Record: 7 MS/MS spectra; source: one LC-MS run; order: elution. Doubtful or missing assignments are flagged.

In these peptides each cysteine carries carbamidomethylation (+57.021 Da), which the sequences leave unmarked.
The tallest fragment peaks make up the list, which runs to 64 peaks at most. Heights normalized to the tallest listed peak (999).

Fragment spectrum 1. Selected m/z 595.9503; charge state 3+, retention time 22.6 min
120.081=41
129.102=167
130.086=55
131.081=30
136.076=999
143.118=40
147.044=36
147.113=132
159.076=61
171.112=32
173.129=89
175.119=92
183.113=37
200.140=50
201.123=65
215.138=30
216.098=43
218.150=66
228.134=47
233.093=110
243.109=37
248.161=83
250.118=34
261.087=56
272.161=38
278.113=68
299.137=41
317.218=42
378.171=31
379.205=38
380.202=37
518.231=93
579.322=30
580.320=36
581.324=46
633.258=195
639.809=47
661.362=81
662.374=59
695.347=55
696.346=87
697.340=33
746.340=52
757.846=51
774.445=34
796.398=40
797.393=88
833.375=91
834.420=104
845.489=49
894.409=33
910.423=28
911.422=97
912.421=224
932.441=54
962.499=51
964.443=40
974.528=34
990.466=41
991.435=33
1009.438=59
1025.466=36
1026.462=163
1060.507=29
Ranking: {"TGLTTDHQVSIN(deam)GGNDR": "99%"}
Calculated mass: 1784.8289 Da
Order not shown by the fragments: T1-G2, T4-H7, G13-D16
Peak assignments:
120.081=41 ?
129.102=167 ?
130.086=55 ?
131.081=30 a2
136.076=999 ?
143.118=40 ?
147.044=36 ?
147.113=132 ?
159.076=61 b2
171.112=32 ?
173.129=89 ?
175.119=92 y1
183.113=37 ?
200.140=50 ?
201.123=65 ?
215.138=30 ?
216.098=43 ?
218.150=66 ?
228.134=47 ?
233.093=110 ?
243.109=37 ?
248.161=83 ?
250.118=34 ?
261.087=56 ?
272.161=38 b3
278.113=68 ?
299.137=41 ?
317.218=42 ?
378.171=31 ?
379.205=38 ?
380.202=37 ?
518.231=93 y5
579.322=30 ?
580.320=36 ?
581.324=46 ?
633.258=195 y6
639.809=47 ?
661.362=81 ?
662.374=59 ?
695.347=55 ?
696.346=87 ?
697.340=33 ?
746.340=52 y7
757.846=51 y14++
774.445=34 ?
796.398=40 ?
797.393=88 ?
833.375=91 y8
834.420=104 ?
845.489=49 ?
894.409=33 ?
910.423=28 ?
911.422=97 ?
912.421=224 ?
932.441=54 y9
962.499=51 ?
964.443=40 ?
974.528=34 ?
990.466=41 ?
991.435=33 ?
1009.438=59 ?
1025.466=36 ?
1026.462=163 ?
1060.507=29 y10

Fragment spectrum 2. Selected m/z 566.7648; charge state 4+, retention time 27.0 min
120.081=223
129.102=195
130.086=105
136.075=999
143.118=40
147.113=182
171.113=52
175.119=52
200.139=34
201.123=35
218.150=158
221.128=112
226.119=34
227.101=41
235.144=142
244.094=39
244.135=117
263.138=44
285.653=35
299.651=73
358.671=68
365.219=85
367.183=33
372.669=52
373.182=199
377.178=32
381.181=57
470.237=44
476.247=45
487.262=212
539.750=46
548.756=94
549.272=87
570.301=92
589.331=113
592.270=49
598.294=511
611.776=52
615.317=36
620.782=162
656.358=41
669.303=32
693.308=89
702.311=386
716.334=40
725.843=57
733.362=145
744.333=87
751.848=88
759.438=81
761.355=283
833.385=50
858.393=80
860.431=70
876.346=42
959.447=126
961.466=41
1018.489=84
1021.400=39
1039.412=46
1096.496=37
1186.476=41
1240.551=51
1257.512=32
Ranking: {"TRDPQYVYGSHTNESYFAK as its M+1 isotope": "99%"}
Calculated mass: 2262.0342 Da
Order not shown by the fragments: T1-R2, N13-E14, S15-Y16
Peak assignments:
120.081=223 imm. F
129.102=195 y1-H2O
130.086=105 y1-NH3
136.075=999 imm. Y
143.118=40 ?
147.113=182 y1
171.113=52 ?
175.119=52 ?
200.139=34 y2-H2O
201.123=35 y2-NH3
218.150=158 y2
221.128=112 ?
226.119=34 internal PQ
227.101=41 ?
235.144=142 internal YV-CO
244.094=39 internal NE
244.135=117 ?
263.138=44 internal YV
285.653=35 ?
299.651=73 b5++
358.671=68 ?
365.219=85 y3
367.183=33 ?
372.669=52 b6-NH3++
373.182=199 b3
377.178=32 ?
381.181=57 b6++
470.237=44 b4
476.247=45 ?
487.262=212 ?
539.750=46 y9-H2O++
548.756=94 y9++
549.272=87 ?
570.301=92 a5
589.331=113 ?
592.270=49 y10++
598.294=511 b5
611.776=52 y11-H2O++
615.317=36 y5
620.782=162 y11++
656.358=41 ?
669.303=32 y17+++
693.308=89 y12-H2O++
702.311=386 y12++
716.334=40 ?
725.843=57 ?
733.362=145 a6
744.333=87 b6-NH3
751.848=88 y13++
759.438=81 ?
761.355=283 b6
833.385=50 y14++
858.393=80 y7
860.431=70 b7
876.346=42 ?
959.447=126 y8
961.466=41 ?
1018.489=84 ?
1021.400=39 ?
1039.412=46 ?
1096.496=37 y9
1186.476=41 ?
1240.551=51 y11
1257.512=32 ?

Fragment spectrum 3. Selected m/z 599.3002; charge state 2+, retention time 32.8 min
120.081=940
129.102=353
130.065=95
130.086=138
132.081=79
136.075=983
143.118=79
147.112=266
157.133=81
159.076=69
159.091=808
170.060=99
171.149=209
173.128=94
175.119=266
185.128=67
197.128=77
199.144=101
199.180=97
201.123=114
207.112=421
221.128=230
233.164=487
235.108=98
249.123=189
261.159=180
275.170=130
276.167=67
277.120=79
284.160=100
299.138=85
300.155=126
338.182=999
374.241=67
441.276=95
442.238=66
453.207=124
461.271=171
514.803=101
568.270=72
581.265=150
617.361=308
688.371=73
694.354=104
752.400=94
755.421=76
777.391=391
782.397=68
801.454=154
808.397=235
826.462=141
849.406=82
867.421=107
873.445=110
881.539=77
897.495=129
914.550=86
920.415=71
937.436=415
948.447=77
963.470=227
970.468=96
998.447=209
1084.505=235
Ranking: {"IFENLQN(deam)YR": "50%", "LFENLQN(deam)YR": "50%"}
The sequence fits with Ile and with Leu.
Peak assignments, assuming the first:
120.081=940 imm. F
129.102=353 ?
130.065=95 ?
130.086=138 ?
132.081=79 ?
136.075=983 imm. Y
143.118=79 ?
147.112=266 ?
157.133=81 ?
159.076=69 ?
159.091=808 ?
170.060=99 ?
171.149=209 ?
173.128=94 ?
175.119=266 y1
185.128=67 ?
197.128=77 ?
199.144=101 ?
199.180=97 ?
201.123=114 ?
207.112=421 ?
221.128=230 ?
233.164=487 a2
235.108=98 ?
249.123=189 internal FE-CO
261.159=180 b2
275.170=130 ?
276.167=67 ?
277.120=79 internal FE
284.160=100 ?
299.138=85 ?
300.155=126 ?
338.182=999 y2
374.241=67 ?
441.276=95 ?
442.238=66 ?
453.207=124 y3
461.271=171 ?
514.803=101 ?
568.270=72 ?
581.265=150 y4
617.361=308 ?
688.371=73 ?
694.354=104 y5
752.400=94 ?
755.421=76 ?
777.391=391 ?
782.397=68 ?
801.454=154 ?
808.397=235 y6
826.462=141 ?
849.406=82 ?
867.421=107 ?
873.445=110 ?
881.539=77 ?
897.495=129 ?
914.550=86 ?
920.415=71 y7-NH3
937.436=415 y7
948.447=77 ?
963.470=227 ?
970.468=96 ?
998.447=209 ?
1084.505=235 y8

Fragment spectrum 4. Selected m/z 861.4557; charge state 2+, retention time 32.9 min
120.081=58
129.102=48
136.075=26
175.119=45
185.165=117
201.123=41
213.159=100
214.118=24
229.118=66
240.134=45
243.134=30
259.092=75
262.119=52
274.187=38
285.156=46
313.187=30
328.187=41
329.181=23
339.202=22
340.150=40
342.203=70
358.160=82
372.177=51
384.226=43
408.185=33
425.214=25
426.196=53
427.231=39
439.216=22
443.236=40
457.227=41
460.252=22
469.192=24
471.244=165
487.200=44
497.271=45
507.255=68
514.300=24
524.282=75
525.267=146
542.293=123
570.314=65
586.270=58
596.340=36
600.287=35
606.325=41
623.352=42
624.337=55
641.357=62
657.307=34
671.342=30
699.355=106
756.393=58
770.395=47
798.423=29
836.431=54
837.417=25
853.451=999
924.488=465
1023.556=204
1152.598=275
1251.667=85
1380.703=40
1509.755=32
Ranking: {"VIEEVEVAPPQAGEVR": "99%"}
Calculated mass: 1720.8996 Da
Peptide ends: one end was not made by the enzyme
Order not shown by the fragments: V1-I2, P10-A12, G13-E14
Peak assignments:
120.081=58 ?
129.102=48 ?
136.075=26 ?
175.119=45 y1
185.165=117 a2
201.123=41 internal EV-CO
213.159=100 b2
214.118=24 ?
229.118=66 internal EV
240.134=45 ?
243.134=30 internal IE
259.092=75 internal EE
262.119=52 ?
274.187=38 y2
285.156=46 ?
313.187=30 ?
328.187=41 internal VEV
329.181=23 ?
339.202=22 ?
340.150=40 internal EEV-H2O
342.203=70 b3
358.160=82 internal EEV
372.177=51 internal IEE
384.226=43 ?
408.185=33 ?
425.214=25 ?
426.196=53 ?
427.231=39 y8++
439.216=22 ?
443.236=40 ?
457.227=41 internal EVEV
460.252=22 y4
469.192=24 ?
471.244=165 b4
487.200=44 internal EEVE
497.271=45 ?
507.255=68 ?
514.300=24 ?
524.282=75 ?
525.267=146 ?
542.293=123 ?
570.314=65 b5
586.270=58 ?
596.340=36 ?
600.287=35 ?
606.325=41 ?
623.352=42 ?
624.337=55 ?
641.357=62 ?
657.307=34 ?
671.342=30 ?
699.355=106 b6
756.393=58 y7
770.395=47 ?
798.423=29 b7
836.431=54 y8-NH3
837.417=25 ?
853.451=999 y8
924.488=465 y9
1023.556=204 y10
1152.598=275 y11
1251.667=85 y12
1380.703=40 y13
1509.755=32 y14

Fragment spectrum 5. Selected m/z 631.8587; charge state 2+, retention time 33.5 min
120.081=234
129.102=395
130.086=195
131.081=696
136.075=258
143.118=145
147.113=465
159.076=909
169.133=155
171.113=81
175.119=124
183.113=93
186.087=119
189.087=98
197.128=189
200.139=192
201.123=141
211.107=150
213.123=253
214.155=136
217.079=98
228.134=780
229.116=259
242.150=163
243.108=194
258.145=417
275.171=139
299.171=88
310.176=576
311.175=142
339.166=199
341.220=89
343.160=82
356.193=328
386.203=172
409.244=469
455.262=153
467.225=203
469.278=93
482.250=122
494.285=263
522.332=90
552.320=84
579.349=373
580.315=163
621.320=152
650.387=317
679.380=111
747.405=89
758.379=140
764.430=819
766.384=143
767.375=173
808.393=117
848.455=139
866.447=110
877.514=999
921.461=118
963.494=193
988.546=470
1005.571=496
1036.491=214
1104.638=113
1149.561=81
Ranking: {"SAVQLNAGIVYK": "75%"}
Peak assignments:
120.081=234 ?
129.102=395 y1-H2O
130.086=195 y1-NH3
131.081=696 a2
136.075=258 imm. Y
143.118=145 internal AV-CO
147.113=465 y1
159.076=909 b2
169.133=155 ?
171.113=81 internal AV
175.119=124 ?
183.113=93 ?
186.087=119 internal NA
189.087=98 ?
197.128=189 ?
200.139=192 internal VQ-CO
201.123=141 ?
211.107=150 ?
213.123=253 ?
214.155=136 internal QL-CO
217.079=98 ?
228.134=780 internal VQ
229.116=259 ?
242.150=163 internal QL
243.108=194 internal NAG
258.145=417 b3
275.171=139 ?
299.171=88 internal AVQ
310.176=576 y2
311.175=142 ?
339.166=199 ?
341.220=89 internal VQL
343.160=82 ?
356.193=328 internal QLN
386.203=172 b4
409.244=469 y3
455.262=153 internal VQLN
467.225=203 ?
469.278=93 ?
482.250=122 ?
494.285=263 ?
522.332=90 y4
552.320=84 ?
579.349=373 y5
580.315=163 ?
621.320=152 ?
650.387=317 y6
679.380=111 ?
747.405=89 y7-NH3
758.379=140 ?
764.430=819 y7
766.384=143 ?
767.375=173 ?
808.393=117 ?
848.455=139 ?
866.447=110 ?
877.514=999 y8
921.461=118 ?
963.494=193 ?
988.546=470 y9-NH3
1005.571=496 y9
1036.491=214 ?
1104.638=113 y10
1149.561=81 ?

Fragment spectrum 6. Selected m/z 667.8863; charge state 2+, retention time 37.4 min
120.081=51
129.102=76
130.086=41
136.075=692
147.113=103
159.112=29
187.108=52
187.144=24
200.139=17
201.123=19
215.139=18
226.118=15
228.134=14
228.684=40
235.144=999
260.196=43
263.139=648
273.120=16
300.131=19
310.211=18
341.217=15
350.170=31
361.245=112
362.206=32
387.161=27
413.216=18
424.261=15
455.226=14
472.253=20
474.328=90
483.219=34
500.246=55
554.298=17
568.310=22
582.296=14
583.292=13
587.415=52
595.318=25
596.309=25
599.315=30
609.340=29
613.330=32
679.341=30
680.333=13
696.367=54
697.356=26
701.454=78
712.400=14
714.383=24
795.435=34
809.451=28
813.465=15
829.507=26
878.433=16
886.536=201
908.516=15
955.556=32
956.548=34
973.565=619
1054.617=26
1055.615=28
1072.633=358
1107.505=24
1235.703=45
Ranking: {"VYVSGQNLLTIK": "75%"}
Peak assignments:
120.081=51 ?
129.102=76 y1-H2O
130.086=41 y1-NH3
136.075=692 imm. Y
147.113=103 y1
159.112=29 internal VS-CO
187.108=52 internal VS
187.144=24 internal LT-CO
200.139=17 internal NL-CO
201.123=19 ?
215.139=18 internal LT
226.118=15 ?
228.134=14 internal NL
228.684=40 ?
235.144=999 a2
260.196=43 y2
263.139=648 b2
273.120=16 internal SGQ
300.131=19 internal GQN
310.211=18 ?
341.217=15 internal NLL
350.170=31 internal YVS
361.245=112 y3
362.206=32 b3
387.161=27 internal SGQN
413.216=18 internal GQNL
424.261=15 ?
455.226=14 ?
472.253=20 ?
474.328=90 y4
483.219=34 ?
500.246=55 ?
554.298=17 ?
568.310=22 ?
582.296=14 ?
583.292=13 ?
587.415=52 y5
595.318=25 ?
596.309=25 ?
599.315=30 ?
609.340=29 ?
613.330=32 ?
679.341=30 ?
680.333=13 ?
696.367=54 ?
697.356=26 ?
701.454=78 y6
712.400=14 ?
714.383=24 ?
795.435=34 ?
809.451=28 ?
813.465=15 ?
829.507=26 y7
878.433=16 ?
886.536=201 y8
908.516=15 ?
955.556=32 y9-H2O
956.548=34 y9-NH3
973.565=619 y9
1054.617=26 y10-H2O
1055.615=28 y10-NH3
1072.633=358 y10
1107.505=24 ?
1235.703=45 y11

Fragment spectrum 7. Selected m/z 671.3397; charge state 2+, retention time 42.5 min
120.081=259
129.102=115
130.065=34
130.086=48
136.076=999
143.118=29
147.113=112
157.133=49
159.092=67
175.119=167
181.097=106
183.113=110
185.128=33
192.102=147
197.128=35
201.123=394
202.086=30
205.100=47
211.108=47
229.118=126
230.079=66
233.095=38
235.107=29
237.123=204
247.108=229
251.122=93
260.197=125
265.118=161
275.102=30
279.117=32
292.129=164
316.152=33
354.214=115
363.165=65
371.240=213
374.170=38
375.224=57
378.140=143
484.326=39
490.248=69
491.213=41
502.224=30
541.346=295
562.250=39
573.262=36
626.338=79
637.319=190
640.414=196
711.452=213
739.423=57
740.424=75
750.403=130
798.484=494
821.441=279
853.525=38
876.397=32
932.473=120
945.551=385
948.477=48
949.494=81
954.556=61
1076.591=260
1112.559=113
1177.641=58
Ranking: {"EVYQAIFDDLK as its M+1 isotope": "99%"}
Calculated mass: 1339.6660 Da
Order not shown by the fragments: E1-V2
Peak assignments:
120.081=259 imm. F
129.102=115 y1-H2O
130.065=34 ?
130.086=48 y1-NH3
136.076=999 imm. Y
143.118=29 ?
147.113=112 y1
157.133=49 ?
159.092=67 ?
175.119=167 ?
181.097=106 ?
183.113=110 ?
185.128=33 ?
192.102=147 ?
197.128=35 ?
201.123=394 a2
202.086=30 ?
205.100=47 ?
211.108=47 b2-H2O
229.118=126 b2
230.079=66 ?
233.095=38 ?
235.107=29 ?
237.123=204 ?
247.108=229 ?
251.122=93 ?
260.197=125 y2
265.118=161 ?
275.102=30 ?
279.117=32 ?
292.129=164 ?
316.152=33 ?
354.214=115 ?
363.165=65 internal YQA
371.240=213 ?
374.170=38 b3-H2O
375.224=57 y3
378.140=143 ?
484.326=39 ?
490.248=69 y4
491.213=41 internal IFDD
502.224=30 b4-H2O
541.346=295 ?
562.250=39 ?
573.262=36 b5-H2O
626.338=79 ?
637.319=190 y5
640.414=196 ?
711.452=213 ?
739.423=57 ?
740.424=75 ?
750.403=130 y6
798.484=494 ?
821.441=279 y7
853.525=38 ?
876.397=32 ?
932.473=120 y8-NH3
945.551=385 ?
948.477=48 ?
949.494=81 y8
954.556=61 ?
1076.591=260 ?
1112.559=113 y9
1177.641=58 ?

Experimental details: Protease used: trypsin. Precursors were fragmented using HCD; instrument: Q Exactive HF.